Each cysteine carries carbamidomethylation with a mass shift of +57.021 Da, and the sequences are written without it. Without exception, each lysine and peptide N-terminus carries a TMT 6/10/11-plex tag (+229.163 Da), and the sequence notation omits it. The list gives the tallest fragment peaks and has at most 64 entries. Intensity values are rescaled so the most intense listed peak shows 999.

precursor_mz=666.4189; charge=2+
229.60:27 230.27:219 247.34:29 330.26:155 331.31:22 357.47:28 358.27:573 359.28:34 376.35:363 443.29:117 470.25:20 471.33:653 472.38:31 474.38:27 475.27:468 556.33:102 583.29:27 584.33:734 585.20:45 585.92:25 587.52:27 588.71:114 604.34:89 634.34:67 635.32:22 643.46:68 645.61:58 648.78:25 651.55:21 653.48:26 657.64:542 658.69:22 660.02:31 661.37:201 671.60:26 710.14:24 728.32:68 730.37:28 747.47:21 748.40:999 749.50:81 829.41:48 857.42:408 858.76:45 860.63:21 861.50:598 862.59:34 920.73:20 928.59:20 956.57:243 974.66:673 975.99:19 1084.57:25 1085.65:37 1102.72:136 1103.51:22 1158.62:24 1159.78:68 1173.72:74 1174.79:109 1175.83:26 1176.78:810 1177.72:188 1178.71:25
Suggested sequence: QLISGEVK - very high
Modified residues: only the fixed ones
Chemical formula: C54[13C]8H108N12[15N]2O17
Theoretical neutral mass: 1330.8226 Da
Mass error: +0.5 ppm
Share of listed intensity explained: 73%
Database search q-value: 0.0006
Protein: E3 ubiquitin-protein ligase HERC2 (PAPYR_6903, A0ABQ8UH86)
Taxon: Paratrimastix pyriformis
Precursor neutral mass: 1330.823 Da
Peak assignments:
376.35 → y1
475.27 → y2
604.34 → y3
661.37 → y4
748.40 → y5
861.50 → y6
974.66 → y7
471.33 → b2
584.33 → b3
728.32 → b5
857.42 → b6
956.57 → b7
730.37 → y5-H2O
653.48 → b4-H2O
330.26 → a1
443.29 → a2
556.33 → a3
358.27 → b1 or y1-H2O
657.64 → prec-H2O^2
472.38 → b2 iso1
585.20 → b3 iso1
749.50 → y5 iso1
862.59 → y6 iso1

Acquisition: The sample derives from Paratrimastix pyriformis. Differential centrifugation fractions (9 pellets plus cytosol); SP3 trypsin digestion; TMT10plex labelling; pooled and high-pH reversed-phase fractionated into 8 fractions; nanoLC on 50 cm EASY-Spray column, Orbitrap Fusion SPS-MS3. Conditions of this sample: material: cells; tmt channels: differential centrifugation subcellular fractions (LOPIT). Protein digestion was performed with trypsin. Acquisition details: instrument Orbitrap Fusion, fragmentation CID. Fragment tolerance: 0.5 m/z.